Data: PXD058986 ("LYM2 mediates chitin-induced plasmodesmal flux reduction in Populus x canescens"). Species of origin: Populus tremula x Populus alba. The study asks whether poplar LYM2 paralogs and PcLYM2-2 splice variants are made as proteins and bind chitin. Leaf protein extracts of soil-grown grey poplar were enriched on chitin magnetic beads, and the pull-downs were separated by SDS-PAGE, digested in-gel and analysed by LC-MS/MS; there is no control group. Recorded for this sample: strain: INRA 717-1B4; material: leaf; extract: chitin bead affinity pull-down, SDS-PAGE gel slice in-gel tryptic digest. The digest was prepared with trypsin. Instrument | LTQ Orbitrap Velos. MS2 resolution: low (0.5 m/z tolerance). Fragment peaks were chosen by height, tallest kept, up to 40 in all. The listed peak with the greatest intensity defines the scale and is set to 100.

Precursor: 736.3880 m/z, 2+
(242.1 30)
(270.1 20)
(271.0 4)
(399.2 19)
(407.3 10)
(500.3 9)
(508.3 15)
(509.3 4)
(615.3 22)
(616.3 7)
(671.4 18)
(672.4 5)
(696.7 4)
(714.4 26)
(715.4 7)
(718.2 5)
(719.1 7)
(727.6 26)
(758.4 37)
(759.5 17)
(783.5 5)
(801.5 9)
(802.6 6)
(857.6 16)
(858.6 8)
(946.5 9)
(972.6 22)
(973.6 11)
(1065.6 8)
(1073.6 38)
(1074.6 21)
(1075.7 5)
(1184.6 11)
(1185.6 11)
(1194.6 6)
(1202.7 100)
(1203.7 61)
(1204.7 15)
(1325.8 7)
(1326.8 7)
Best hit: (cam)-VIETDVSYTFIK - 65%
Precursor neutral mass: 1470.761 Da
Assigned peaks:
- a2 or y2-H2O, 242.1
- b2, 270.1
- b3, 399.2
- y3, 407.3
- b4, 500.3
- y4, 508.3
- y4 iso1, 509.3
- b5, 615.3
- b5 iso1, 616.3
- y5, 671.4
- y5 iso1, 672.4
- b6, 714.4
- b6 iso1, 715.4
- parent-H2O++, 727.6
- y6, 758.4
- y6 iso1, 759.5
- b7-H2O, 783.5
- b7, 801.5
- y7, 857.6
- y7 iso1, 858.6
- b8-H2O, 946.5
- y8, 972.6
- y8 iso1, 973.6
- b9, 1065.6
- y9, 1073.6
- y9 iso1, 1074.6
- y10-H2O or a10, 1184.6
- b10-H2O, 1194.6
- y10, 1202.7
- y10 iso1, 1203.7
- b11, 1325.8
- b11 iso1, 1326.8